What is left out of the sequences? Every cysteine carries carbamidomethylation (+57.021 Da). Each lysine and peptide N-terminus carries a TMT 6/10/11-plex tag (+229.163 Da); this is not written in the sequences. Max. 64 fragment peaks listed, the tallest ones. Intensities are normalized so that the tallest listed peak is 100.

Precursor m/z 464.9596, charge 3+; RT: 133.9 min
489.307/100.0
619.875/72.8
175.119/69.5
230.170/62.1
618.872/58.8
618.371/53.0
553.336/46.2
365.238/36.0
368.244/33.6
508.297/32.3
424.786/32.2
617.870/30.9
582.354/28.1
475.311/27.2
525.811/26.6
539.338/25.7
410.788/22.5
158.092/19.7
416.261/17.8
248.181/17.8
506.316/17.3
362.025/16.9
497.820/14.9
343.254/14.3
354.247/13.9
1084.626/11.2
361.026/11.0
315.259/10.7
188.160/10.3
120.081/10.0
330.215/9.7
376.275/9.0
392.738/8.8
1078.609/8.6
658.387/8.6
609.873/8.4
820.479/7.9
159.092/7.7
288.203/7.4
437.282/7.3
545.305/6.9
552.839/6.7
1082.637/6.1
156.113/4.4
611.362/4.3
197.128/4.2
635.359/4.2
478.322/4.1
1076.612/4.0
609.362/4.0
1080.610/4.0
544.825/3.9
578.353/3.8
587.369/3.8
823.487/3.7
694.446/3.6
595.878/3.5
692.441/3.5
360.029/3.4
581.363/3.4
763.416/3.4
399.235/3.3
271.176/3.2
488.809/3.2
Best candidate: LRVHLEAVAR
Probability correct: 95%
Modified residues: only the fixed ones | Error: +0.4 ppm | Share of listed intensity explained: 38% | Species: Homo sapiens | Observed mass: 1391.857 Da | Order taken from the database: R2-H4, A7-A9
Fragment assignments:
175.119: y(1)
416.261: y(4)
545.305: y(5)
658.387: y(6)
525.811: y(9)^2+
343.254: b(1)
368.244: b(4)^2+
424.786: b(5)^2+
489.307: b(6)^2+
609.873: b(9)^2+
158.092: y(1)-NH3
399.235: y(4)-NH3
315.259: a(1)
506.316: internal RVHL
230.170: cleaved tag

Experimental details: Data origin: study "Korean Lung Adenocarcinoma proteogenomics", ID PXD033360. The sample comes from Homo sapiens. Proteogenomic study of lung adenocarcinoma in never-smokers lacking EGFR and ALK alterations, integrating genome, transcriptome and TMT-based proteome and phosphoproteome of tumors and adjacent normal tissue. Tumors were classified into proliferation, immune, angiogenesis and metabolism subgroups with distinct outcomes. Each run is one high-pH fraction of a TMT 10-plex set mixing several patients' samples. Experimental condition: material: lung tissue; clinical group: never-smoker lung adenocarcinoma without EGFR or ALK alteration; extract: tryptic peptides, high-pH reversed-phase fraction, global proteome; fraction: 8. The proteins were cleaved with trypsin. Instrument used: Q Exactive. Fragmentation used: HCD.